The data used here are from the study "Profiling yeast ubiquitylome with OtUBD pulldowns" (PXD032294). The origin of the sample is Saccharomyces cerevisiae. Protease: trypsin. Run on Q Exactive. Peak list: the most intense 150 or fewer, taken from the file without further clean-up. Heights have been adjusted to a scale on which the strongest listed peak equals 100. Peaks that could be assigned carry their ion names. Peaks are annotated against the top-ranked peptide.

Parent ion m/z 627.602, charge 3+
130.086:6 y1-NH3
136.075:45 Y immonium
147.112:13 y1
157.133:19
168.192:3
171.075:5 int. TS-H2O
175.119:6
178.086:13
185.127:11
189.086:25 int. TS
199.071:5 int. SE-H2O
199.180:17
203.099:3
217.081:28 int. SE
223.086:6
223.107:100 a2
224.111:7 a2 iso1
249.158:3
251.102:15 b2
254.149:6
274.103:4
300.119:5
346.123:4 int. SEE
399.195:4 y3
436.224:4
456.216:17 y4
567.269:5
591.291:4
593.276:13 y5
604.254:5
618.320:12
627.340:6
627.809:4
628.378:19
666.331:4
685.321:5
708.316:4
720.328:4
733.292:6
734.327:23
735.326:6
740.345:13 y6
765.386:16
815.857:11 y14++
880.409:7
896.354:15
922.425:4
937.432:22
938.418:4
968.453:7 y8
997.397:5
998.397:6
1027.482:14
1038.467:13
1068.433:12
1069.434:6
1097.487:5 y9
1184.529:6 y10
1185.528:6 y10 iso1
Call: SYSEETSEDIFHGHDK
Probability correct: 0.99
Runners-up: none in contention
Modified residues: none; Chemical formula: C80H113N21O32; Theoretical neutral mass: 1879.7861 Da; Explained intensity: 50%; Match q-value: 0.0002; Species: Saccharomyces cerevisiae; Neutral mass: 1879.784 Da